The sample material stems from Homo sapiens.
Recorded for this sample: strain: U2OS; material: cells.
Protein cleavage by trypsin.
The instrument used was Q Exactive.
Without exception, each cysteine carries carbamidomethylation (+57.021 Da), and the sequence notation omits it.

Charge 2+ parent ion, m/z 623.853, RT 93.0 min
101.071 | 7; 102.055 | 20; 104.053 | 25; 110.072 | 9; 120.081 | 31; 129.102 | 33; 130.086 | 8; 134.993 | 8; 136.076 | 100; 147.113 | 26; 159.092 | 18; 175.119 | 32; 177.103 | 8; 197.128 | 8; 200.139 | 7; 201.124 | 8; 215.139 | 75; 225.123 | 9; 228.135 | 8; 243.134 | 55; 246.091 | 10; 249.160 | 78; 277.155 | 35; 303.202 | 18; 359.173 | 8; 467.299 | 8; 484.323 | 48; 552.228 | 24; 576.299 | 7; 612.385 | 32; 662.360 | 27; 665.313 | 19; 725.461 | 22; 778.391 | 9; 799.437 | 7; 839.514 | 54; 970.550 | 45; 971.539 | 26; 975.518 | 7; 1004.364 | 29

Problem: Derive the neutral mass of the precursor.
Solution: The m/z less the proton mass (1.00728), all multiplied by 2, is 1245.691 Da.

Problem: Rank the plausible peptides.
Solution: LYMNLQPVLR - near certain, 99%

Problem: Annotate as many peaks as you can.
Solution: 175.119 is y(1), 484.323 is y(4), 612.385 is y(5), 725.461 is y(6), 839.514 is y(7), 970.550 is y(8), 277.155 is b(2), 467.299 is y(4)-NH3, 249.160 is a(2), 197.128 is int. PV, 200.139 is int. NL-CO, 228.135 is int. NL, 246.091 is int. MN, 359.173 is int. MNL, 101.071 is immonium Q, 104.053 is immonium M, 136.076 is immonium Y